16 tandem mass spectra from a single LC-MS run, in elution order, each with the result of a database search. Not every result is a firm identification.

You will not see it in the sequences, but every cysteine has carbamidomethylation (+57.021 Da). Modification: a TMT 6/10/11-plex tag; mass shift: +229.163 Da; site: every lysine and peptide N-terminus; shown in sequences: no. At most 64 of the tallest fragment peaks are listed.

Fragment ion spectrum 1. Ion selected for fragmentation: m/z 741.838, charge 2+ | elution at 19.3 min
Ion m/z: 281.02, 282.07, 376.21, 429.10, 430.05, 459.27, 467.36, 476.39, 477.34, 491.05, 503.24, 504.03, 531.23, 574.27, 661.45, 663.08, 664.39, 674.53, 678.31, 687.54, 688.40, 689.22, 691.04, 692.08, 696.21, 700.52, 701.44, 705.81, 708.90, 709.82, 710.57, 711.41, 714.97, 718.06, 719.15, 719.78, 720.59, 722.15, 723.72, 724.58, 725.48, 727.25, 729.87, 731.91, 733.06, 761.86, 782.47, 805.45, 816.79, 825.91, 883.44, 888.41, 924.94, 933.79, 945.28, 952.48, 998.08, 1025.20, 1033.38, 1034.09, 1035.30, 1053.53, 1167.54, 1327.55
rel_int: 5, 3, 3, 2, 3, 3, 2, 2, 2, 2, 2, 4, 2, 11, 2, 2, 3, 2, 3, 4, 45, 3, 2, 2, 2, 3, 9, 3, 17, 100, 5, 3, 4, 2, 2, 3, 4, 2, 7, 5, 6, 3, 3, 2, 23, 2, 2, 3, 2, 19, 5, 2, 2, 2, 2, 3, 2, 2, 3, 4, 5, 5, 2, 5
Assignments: 733.06: prec-18^2 | 1327.55: b(9) | 1053.53: b(7) | 952.48: b(6) | 430.05: y(3) | 678.31: y(5) | 805.45: b(5) | 1167.54: b(8) | 531.23: y(4)
Candidates: {"VM[Oxidation]SQNFTNCH": "90%"}
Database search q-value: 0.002
Taxon: Homo sapiens

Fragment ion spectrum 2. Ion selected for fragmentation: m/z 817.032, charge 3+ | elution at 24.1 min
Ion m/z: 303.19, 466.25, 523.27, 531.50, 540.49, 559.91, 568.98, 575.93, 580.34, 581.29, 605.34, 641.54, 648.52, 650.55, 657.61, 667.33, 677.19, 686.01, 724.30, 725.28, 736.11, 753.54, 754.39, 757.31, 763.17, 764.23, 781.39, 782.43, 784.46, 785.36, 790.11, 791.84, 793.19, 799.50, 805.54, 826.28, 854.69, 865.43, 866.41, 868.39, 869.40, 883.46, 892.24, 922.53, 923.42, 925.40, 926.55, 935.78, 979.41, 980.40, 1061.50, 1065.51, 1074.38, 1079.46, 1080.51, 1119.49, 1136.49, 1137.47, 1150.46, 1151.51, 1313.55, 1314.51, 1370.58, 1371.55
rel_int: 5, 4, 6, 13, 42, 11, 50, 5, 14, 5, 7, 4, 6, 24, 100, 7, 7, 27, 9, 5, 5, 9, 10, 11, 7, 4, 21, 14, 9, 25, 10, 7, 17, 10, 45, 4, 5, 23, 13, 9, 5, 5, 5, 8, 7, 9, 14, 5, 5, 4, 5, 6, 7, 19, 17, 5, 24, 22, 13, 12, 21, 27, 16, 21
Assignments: 657.61: b(11)^2 | 568.98: y(14)^2 | 540.49: y(13)^2 | 686.01: b(12)^2 | 1136.49: y(14) | 650.55: y(15)^2 | 865.43: b(6) | 1313.55: b(11) | 781.39: y(9) | 1079.46: y(13) | 793.19: y(19)^2 | 1370.58: b(12) | 580.34: y(6) | 926.55: b(19)-18^2 | 866.41: b(6) 13C | 1150.46: b(10) | 559.91: y(14)-18^2 | 868.39: y(10) | 925.40: y(11) | 724.30: y(8) | 922.53: b(7) | 605.34: b(4) | 667.33: y(7) | 523.27: y(5) | 303.19: y(3) | 979.41: b(8) | 581.29: y(6) 13C | 1061.50: y(13)-18 | 869.40: y(10) 13C | 736.11: y(17)^2 | 1119.49: y(14)-17 | 980.40: b(8) 13C | 466.25: y(4)
Candidates: {"NM[Oxidation]GGPYGGGNYGPGGSGGSGGYGGR[Methyl]": "85%"}
Taxon: Homo sapiens

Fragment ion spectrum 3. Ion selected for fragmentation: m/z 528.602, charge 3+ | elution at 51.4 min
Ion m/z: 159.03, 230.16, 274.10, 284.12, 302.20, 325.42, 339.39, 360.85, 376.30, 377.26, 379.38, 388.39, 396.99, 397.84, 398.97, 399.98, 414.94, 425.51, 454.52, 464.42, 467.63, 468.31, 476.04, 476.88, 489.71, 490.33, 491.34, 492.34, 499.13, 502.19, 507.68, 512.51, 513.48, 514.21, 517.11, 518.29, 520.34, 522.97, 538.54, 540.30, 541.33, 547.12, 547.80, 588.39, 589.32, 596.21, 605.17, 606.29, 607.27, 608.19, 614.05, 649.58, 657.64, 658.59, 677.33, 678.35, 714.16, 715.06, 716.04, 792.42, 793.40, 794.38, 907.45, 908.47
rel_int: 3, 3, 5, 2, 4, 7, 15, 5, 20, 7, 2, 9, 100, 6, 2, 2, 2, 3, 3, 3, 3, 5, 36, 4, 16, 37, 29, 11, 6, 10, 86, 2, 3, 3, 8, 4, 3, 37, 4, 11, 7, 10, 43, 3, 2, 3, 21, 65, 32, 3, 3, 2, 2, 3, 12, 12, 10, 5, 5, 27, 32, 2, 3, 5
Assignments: 396.99: y(4)^2 or b(4)^2 | 606.29: y(3) | 607.27: y(3) 13C | 491.34: y(2) | 792.42: y(4) or b(4) | 605.17: b(7)^2 | 376.30: y(1) | 489.71: b(5)^2 | 339.39: b(3)^2 | 677.33: b(3) | 540.30: b(2) | 492.34: y(2) 13C | 547.12: b(6)^2 | 907.45: y(5) | 159.03: imm. W | 588.39: y(3)-18
Candidates: {"FYHDWN[Deamidated]DK": "98%"}
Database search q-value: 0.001
Taxon: Homo sapiens

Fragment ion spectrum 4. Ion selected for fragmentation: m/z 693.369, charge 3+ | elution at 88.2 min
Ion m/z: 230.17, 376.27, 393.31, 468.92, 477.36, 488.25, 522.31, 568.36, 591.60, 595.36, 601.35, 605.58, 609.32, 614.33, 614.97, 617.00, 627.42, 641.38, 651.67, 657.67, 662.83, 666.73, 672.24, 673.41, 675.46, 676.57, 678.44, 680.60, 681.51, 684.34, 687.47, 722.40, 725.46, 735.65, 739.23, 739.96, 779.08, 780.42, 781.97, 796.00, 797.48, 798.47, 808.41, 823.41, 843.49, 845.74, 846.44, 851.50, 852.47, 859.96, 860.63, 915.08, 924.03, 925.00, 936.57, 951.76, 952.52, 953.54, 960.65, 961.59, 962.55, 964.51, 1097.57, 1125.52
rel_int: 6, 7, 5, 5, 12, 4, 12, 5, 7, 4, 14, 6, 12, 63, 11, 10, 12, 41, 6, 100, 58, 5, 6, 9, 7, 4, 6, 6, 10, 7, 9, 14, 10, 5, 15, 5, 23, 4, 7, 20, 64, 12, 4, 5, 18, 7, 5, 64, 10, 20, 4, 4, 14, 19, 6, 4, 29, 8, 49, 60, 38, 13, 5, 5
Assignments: none
Candidates: unknown

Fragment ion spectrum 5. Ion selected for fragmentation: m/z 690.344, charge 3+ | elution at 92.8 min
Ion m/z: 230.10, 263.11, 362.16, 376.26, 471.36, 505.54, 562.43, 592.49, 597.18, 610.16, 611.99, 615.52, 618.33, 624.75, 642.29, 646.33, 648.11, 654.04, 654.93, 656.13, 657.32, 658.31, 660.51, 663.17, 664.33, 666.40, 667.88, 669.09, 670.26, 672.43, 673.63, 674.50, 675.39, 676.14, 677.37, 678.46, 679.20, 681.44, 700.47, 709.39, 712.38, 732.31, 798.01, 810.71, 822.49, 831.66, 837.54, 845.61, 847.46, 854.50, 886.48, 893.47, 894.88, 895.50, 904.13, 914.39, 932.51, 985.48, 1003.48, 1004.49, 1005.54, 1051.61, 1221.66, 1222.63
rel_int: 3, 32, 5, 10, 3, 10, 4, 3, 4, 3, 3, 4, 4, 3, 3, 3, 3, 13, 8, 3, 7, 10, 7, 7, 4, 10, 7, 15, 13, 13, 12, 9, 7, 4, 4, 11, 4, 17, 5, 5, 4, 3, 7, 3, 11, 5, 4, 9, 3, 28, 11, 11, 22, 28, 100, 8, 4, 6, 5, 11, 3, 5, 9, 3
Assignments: 904.13: b(17)^2 | 263.11: y(2) | 854.50: b(16)^2 | 894.88: b(17)-18^2 | 681.44: a(5) | 669.09: b(12)^2 | 886.48: y(9)-18 | 822.49: b(6) | 893.47: b(7) | 845.61: b(16)-18^2 | 798.01: b(15)^2 | 709.39: b(5) | 1051.61: b(9) | 362.16: y(3) | 712.38: b(13)^2 | 932.51: b(8)-18 | 611.99: b(11)^2 | 847.46: y(8) | 646.33: y(6)
Candidates: {"ATGSYIAGTNGNSNGLVPM[Oxidation]": "99%"}
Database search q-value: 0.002
Taxon: Homo sapiens

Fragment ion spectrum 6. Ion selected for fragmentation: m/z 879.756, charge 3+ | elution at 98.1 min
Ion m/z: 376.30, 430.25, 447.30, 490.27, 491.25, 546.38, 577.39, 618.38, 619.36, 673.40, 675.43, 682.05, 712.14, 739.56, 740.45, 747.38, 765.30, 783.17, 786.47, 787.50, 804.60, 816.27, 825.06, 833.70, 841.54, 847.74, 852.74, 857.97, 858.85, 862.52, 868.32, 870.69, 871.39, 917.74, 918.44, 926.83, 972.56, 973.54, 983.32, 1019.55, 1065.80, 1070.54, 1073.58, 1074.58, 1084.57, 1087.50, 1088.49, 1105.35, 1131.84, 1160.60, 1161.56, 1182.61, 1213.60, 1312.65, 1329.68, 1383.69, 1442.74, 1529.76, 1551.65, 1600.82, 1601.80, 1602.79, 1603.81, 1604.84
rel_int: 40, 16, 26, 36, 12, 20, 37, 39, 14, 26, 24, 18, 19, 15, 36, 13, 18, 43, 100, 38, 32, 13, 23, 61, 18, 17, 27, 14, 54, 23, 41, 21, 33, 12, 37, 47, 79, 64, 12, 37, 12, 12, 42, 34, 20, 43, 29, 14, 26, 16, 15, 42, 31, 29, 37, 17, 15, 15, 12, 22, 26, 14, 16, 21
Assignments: 786.47: b(5) | 972.56: b(6) | 833.70: y(13)^2 | 926.83: y(14)^2 | 783.17: y(12)^2 | 1087.50: y(8) | 1073.58: b(7) | 376.30: y(1) | 618.38: y(3) | 787.50: b(5) 13C | 490.27: y(2) | 804.60: b(12)^2 | 1088.49: y(8) 13C | 673.40: b(4) | 1131.84: b(18)^2 | 712.14: b(10)^2 | 682.05: y(10)^2 | 1160.60: b(8) | 739.56: y(11)^2 | 1161.56: b(8) 13C | 619.36: y(3) 13C | 747.38: y(4) | 1070.54: y(8)-17 | 983.32: y(15)^2 | 491.25: y(2) 13C
Candidates: {"DNLTLWTSDM[Oxidation]QGD[Dehydrated]GEEQNK": "75%", "DNLTLWTSDM[Oxidation]QGDGE[Dehydrated]EQNK": "10%"}
Positional isomers that this scan does not fully resolve.
Taxon: Homo sapiens

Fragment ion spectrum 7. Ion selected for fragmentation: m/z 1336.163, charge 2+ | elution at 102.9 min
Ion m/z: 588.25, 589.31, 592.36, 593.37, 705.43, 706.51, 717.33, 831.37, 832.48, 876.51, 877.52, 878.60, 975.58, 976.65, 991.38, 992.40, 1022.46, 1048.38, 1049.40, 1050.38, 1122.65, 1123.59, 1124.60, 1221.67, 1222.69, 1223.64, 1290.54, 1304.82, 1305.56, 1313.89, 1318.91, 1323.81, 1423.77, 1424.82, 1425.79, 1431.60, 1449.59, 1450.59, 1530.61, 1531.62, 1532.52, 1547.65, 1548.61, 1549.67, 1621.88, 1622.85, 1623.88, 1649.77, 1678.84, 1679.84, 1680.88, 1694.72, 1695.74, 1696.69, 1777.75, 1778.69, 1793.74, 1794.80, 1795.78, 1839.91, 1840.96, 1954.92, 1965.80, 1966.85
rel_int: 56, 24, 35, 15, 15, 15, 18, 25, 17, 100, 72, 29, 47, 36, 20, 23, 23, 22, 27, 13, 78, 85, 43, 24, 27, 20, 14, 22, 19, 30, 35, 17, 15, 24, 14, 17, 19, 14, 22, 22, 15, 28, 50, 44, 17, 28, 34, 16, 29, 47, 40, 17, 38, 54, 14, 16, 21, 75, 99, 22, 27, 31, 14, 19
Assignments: 876.51: y(6) | 1795.78: b(14) 13C | 1122.65: y(8) | 1794.80: b(14) | 877.52: y(6) 13C | 588.25: b(3) | 1548.61: b(12) | 975.58: y(7) | 1549.67: b(12) 13C | 1695.74: b(13) | 976.65: y(7) 13C | 592.36: y(3) | 1678.84: y(14) | 1049.40: b(7) | 1221.67: y(9) | 589.31: b(3) 13C | 992.40: b(6) | 1531.62: b(12)-17 | 1304.82: y(10)-18 | 1530.61: b(12)-18 | 1449.59: b(11) | 1966.85: b(16) 13C | 717.33: b(4) | 1621.88: y(13) | 1431.60: b(11)-18 | 1778.69: b(14)-17 13C | 1423.77: y(11) | 705.43: y(4) | 593.37: y(3) 13C | 1532.52: b(12)-17 13C | 1450.59: b(11) 13C | 1965.80: b(16) | 1777.75: b(14)-17 | 1050.38: b(7) 13C
Candidates: {"ENDEN[Deamidated]CGPTTTVFVGNISEK with an M+1 precursor": "45%", "ENDENCGPTTTVFVGNISEK with an M+2 precursor": "30%", "EN[Deamidated]DENCGPTTTVFVGNISEK with an M+1 precursor": "10%"}
A deamidated peptide is hard to tell from a heavier isotope of the unmodified one.
Taxon: Homo sapiens

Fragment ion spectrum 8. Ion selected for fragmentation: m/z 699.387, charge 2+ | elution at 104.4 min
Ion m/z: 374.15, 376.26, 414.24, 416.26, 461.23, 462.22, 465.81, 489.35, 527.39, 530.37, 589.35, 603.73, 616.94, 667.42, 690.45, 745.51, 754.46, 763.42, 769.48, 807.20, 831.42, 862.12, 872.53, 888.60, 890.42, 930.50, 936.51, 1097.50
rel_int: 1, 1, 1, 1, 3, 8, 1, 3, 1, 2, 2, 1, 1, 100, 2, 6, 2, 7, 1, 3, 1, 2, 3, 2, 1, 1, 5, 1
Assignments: 462.22: y(4) | 936.51: b(6) | 690.45: prec-18^2
Candidates: {"AIIM[Oxidation]FDVTSR": "65%"}

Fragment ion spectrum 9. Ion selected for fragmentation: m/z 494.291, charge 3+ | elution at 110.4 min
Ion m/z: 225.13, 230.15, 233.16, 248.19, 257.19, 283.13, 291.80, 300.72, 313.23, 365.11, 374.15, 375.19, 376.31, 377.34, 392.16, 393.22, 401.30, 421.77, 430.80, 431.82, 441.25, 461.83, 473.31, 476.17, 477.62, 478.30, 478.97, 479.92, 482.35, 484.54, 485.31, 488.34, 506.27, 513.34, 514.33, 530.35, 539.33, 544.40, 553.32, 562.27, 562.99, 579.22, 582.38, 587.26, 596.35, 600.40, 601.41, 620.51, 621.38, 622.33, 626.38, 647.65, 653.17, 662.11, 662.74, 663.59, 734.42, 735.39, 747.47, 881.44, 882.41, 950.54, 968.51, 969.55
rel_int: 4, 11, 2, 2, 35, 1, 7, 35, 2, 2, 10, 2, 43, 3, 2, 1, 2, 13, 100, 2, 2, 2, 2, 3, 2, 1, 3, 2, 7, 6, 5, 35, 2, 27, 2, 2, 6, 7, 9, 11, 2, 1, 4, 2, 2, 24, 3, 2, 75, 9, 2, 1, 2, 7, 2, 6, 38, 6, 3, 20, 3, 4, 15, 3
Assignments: 430.80: y(5)^2 | 621.38: b(3) | 376.31: y(1) | 734.42: b(4) | 257.19: y(2)^2 | 300.72: y(3)^2 | 513.34: y(2) | 600.40: y(3) | 881.44: b(5) | 968.51: b(6) | 421.77: y(5)-18^2 | 374.15: y(4)^2 | 553.32: b(7)^2 | 622.33: b(3) 13C | 735.39: b(4) 13C | 950.54: b(6)-18 | 582.38: y(3)-18 | 882.41: b(5) 13C | 377.34: y(1) 13C | 601.41: y(3) 13C | 747.47: y(4) | 969.55: b(6) 13C | 514.33: y(2) 13C
Candidates: {"YLDLFSHK": "99%"}
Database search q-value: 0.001
Taxon: Homo sapiens

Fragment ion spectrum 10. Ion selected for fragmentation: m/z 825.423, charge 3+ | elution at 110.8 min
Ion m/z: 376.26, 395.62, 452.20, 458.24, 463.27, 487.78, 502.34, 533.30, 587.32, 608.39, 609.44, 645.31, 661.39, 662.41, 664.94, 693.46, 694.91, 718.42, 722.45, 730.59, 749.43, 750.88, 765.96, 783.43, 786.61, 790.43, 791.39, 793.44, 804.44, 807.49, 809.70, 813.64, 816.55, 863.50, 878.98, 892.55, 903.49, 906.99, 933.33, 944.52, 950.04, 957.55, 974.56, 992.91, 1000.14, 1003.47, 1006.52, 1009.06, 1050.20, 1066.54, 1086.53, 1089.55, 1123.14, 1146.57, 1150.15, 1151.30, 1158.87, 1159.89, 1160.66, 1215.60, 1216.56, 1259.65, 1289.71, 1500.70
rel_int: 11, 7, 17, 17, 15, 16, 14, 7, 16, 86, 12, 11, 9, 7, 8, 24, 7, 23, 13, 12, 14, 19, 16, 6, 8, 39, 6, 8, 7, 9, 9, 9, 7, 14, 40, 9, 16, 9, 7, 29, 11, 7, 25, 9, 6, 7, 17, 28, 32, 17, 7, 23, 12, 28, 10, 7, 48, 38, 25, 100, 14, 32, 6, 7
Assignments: 1215.60: y(11) | 608.39: y(11)^2 | 790.43: b(5) | 1050.20: b(18)^2 | 1259.65: b(10) | 1146.57: b(9) | 974.56: b(7) | 693.46: y(13)^2 | 1089.55: b(8) | 750.88: y(14)^2 | 903.49: b(6) | 487.78: b(7)^2 | 502.34: y(9)^2 | 1216.56: y(11) 13C | 722.45: y(6) | 661.39: b(4) | 664.94: y(12)^2 | 786.61: y(15)^2 | 1003.47: y(9) | 957.55: b(7)-17 | 933.33: b(16)^2 | 533.30: b(3) | 1500.70: y(14) | 791.39: b(5) 13C
Candidates: {"MTAQELAN[Deamidated]GIPDSGHLYASIR": "99%"}
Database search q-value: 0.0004
Taxon: Homo sapiens

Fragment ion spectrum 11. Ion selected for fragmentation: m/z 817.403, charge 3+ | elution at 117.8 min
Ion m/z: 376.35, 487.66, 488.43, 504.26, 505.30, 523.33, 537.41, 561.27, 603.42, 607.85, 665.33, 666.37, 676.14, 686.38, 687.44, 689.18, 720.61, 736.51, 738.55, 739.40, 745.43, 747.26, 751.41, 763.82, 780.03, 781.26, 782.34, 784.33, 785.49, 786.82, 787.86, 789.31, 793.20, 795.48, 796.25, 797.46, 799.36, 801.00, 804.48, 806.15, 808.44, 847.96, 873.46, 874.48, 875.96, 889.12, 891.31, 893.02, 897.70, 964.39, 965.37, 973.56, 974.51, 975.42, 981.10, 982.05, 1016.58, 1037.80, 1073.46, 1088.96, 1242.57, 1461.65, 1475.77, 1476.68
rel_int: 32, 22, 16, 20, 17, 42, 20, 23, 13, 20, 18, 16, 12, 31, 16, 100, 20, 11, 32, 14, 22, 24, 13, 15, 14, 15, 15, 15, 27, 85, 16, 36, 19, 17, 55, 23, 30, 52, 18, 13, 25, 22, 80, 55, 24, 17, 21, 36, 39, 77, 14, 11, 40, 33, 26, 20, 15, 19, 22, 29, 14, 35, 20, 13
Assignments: 689.18: b(9)^2 | 873.46: b(5) | 964.39: b(13)^2 | 874.48: b(5) 13C | 523.33: y(2) | 974.51: y(5) | 789.31: y(10)^2 | 376.35: y(1) | 686.38: y(3) | 1073.46: y(6) | 537.41: y(6)^2 | 687.44: y(3) 13C | 603.42: a(3)
Candidates: {"CLQLEPYN[Deamidated]EVCQYM[Oxidation]K": "40%", "CLQ[Deamidated]LEPYNEVCQYM[Oxidation]K": "25%", "CLQLEPYNEVCQYM[Oxidation]K with an M+1 precursor": "20%"}
A deamidated peptide is hard to tell from a heavier isotope of the unmodified one.
Taxon: Homo sapiens

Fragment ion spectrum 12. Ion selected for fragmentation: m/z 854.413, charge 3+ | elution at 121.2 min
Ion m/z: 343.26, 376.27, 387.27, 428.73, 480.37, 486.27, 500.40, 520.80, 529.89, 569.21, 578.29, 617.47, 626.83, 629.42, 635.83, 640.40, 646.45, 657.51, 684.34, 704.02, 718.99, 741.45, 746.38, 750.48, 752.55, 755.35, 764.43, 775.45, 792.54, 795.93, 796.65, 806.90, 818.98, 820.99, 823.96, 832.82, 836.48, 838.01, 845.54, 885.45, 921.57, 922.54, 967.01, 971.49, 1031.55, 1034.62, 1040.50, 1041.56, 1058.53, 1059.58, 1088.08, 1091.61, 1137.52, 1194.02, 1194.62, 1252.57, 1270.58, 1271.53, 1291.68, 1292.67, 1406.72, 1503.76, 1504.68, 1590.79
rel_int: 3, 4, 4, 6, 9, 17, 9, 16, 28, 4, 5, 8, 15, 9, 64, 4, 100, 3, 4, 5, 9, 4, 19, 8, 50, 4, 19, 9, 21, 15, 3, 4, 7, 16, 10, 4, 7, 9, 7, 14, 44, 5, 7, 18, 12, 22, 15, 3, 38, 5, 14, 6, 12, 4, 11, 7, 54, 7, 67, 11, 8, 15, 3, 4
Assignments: 646.45: y(10)^2 | 1291.68: y(10) | 635.83: b(9)^2 | 1270.58: b(9) | 752.55: y(12)^2 | 921.57: y(7) | 1058.53: b(7) | 529.89: b(7)^2 | 1034.62: y(8) | 792.54: y(6) | 764.43: b(11)^2 | 971.49: b(6) | 486.27: b(6)^2 | 820.99: b(12)^2 | 795.93: y(13)^2 | 1040.50: b(7)-18 | 626.83: b(9)-18^2 | 1503.76: y(12) | 885.45: b(13)^2 | 1088.08: b(16)^2 | 1137.52: b(17)^2 or b(8)-18 | 1031.55: b(15)^2 | 1194.62: y(9) | 1292.67: y(10) 13C | 775.45: y(6)-17 | 500.40: y(4) | 480.37: b(2) | 629.42: y(5) | 1406.72: y(11) | 1252.57: b(9)-18 | 967.01: b(14)^2 | 1271.53: b(9) 13C | 428.73: b(5)^2 | 922.54: y(7) 13C | 578.29: b(8)^2 | 704.02: y(11)^2 | 1059.58: b(7) 13C | 741.45: b(4) | 1590.79: y(13) | 387.27: y(3) | 755.35: b(11)-18^2 | 1194.02: b(18)^2 | 684.34: b(10)^2 | 640.40: b(3) | 343.26: b(1) | 1504.68: y(12) 13C
Candidates: {"IHCTDDSPDPCIEYELVLR": "99%"}
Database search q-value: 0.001
Taxon: Homo sapiens

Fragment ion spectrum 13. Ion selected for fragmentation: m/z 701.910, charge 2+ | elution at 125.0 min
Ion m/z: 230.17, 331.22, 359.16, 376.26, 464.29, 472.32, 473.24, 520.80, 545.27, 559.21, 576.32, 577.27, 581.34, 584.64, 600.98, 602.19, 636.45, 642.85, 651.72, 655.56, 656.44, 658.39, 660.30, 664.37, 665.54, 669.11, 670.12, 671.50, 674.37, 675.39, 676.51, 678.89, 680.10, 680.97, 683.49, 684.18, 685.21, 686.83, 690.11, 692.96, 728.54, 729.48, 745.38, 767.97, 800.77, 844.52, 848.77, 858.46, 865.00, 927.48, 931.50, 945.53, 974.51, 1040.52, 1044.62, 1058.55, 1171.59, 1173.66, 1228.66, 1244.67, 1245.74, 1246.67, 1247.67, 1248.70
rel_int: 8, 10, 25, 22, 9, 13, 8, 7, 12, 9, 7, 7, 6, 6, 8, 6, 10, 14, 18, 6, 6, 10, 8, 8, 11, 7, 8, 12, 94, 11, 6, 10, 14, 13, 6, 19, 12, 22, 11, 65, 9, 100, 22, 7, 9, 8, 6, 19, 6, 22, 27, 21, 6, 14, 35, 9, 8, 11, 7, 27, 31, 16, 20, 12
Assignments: 729.48: y(7) | 674.37: b(4) | 692.96: prec-18^2 | 1044.62: y(10) | 931.50: y(9) | 359.16: b(1) | 745.38: b(5) | 927.48: b(7)-18 | 945.53: b(7) | 858.46: b(6) | 1040.52: b(8)-18 | 472.32: b(2) | 545.27: y(5) | 675.39: b(4) 13C | 331.22: a(1) | 658.39: y(6) | 1058.55: b(8) | 559.21: b(3) | 844.52: y(8) | 1171.59: b(9) | 1228.66: b(10) | 656.44: b(4)-18
Candidates: {"Q[Deamidated]LSDAISIIGR": "99%"}
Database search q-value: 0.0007
Taxon: Homo sapiens

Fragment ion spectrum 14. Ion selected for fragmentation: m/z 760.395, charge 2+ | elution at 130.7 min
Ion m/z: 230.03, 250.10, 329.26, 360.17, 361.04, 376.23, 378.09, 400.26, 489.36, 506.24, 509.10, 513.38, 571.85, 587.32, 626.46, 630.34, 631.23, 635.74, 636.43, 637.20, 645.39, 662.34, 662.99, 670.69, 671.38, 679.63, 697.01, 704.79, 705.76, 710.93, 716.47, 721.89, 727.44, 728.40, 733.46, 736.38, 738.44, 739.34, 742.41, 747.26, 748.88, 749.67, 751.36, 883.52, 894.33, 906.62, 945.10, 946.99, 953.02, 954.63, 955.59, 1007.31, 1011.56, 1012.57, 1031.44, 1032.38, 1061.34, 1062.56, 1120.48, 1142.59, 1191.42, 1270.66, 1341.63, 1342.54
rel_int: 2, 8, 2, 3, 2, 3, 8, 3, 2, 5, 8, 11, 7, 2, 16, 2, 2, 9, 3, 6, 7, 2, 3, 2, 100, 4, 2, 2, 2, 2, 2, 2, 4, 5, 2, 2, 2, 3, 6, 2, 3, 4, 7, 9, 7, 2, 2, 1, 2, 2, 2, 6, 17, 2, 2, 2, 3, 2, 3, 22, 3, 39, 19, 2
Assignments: 1270.66: b(9) | 1142.59: b(8) | 1341.63: b(10) | 1011.56: b(7) | 626.46: b(4) | 513.38: b(3) | 883.52: b(6) | 250.10: y(2) | 378.09: y(3) | 509.10: y(4) | 894.33: y(7) | 751.36: prec-18^2 | 637.20: y(5) | 1007.31: y(8) | 727.44: a(5) | 360.17: y(3)-18 | 400.26: b(2) | 1191.42: y(10) | 1120.48: y(9) | 329.26: b(1) | 747.26: y(6)-18 | 738.44: b(5)-17 | 1012.57: b(7) 13C | 1342.54: b(10) 13C
Candidates: {"VALLEQQMQAC": "99%"}
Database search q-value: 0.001
Taxon: Homo sapiens

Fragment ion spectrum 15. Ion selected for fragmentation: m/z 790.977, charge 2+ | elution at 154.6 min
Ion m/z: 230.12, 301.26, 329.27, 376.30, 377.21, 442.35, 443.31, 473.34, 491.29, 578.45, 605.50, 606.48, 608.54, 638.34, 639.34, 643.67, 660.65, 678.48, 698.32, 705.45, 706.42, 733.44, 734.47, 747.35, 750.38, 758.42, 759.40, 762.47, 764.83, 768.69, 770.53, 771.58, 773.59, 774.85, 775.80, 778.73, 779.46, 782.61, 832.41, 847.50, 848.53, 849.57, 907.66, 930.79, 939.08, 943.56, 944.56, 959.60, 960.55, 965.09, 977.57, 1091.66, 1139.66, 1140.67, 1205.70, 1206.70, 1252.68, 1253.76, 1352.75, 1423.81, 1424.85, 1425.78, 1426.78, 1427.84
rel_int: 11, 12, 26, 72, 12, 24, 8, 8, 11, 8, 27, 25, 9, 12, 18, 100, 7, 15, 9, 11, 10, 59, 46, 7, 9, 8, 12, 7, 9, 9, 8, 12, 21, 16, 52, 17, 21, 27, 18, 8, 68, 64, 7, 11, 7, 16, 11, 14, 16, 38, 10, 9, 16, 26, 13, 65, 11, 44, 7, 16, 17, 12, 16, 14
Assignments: 376.30: y(1) | 848.53: y(5) | 733.44: b(4) | 605.50: b(3) | 329.27: b(1) | 442.35: b(2) | 943.56: b(6) | 1139.66: y(7) | 959.60: y(6)-17 | 1205.70: b(8) | 377.21: y(1) 13C | 301.26: a(1) | 638.34: y(3) | 705.45: a(4) | 491.29: y(2) | 1252.68: y(8) | 944.56: b(6) 13C | 443.31: b(2) 13C | 473.34: y(2)-18
Candidates: {"VLYQPLFDK": "99%"}
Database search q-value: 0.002
Taxon: Homo sapiens

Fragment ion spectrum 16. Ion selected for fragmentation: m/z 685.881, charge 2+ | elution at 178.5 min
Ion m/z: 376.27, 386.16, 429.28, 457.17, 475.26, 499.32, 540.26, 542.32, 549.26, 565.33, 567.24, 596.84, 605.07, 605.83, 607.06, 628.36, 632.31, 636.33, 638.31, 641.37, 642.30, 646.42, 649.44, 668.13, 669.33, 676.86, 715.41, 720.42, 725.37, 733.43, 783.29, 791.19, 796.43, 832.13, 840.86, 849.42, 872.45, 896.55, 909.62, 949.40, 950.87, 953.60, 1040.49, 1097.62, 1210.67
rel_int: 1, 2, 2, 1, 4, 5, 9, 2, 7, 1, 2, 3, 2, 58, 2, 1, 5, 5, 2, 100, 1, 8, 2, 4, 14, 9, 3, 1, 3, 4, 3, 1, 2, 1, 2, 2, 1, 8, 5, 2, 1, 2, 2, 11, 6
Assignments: 1097.62: b(9) | 676.86: prec-18^2 | 896.55: b(6) | 646.42: b(4) | 1210.67: b(10) | 499.32: b(3) | 733.43: b(5) | 475.26: y(6) | 715.41: b(5)-18 | 725.37: y(8) | 953.60: b(7) | 628.36: b(4)-18
Candidates: {"IGVFSYGSGLAA": "99%"}
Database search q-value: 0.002
Taxon: Homo sapiens

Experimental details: Source species: Homo sapiens. Sample conditions: run type: fraction series; strain: Jurkat; material: cells; health: T-cell acute lymphoblastic leukemia cell line; time: 4 hours; tmt channels: vehicle (DMSO) x3, ALV1 1 µM, ALV2 1 µM; fraction: 3. Proteolytic enzyme: trypsin. Spectra were acquired by CID fragmentation; the instrument was Orbitrap Fusion Lumos. Fragment m/z values are accurate only to about 0.5.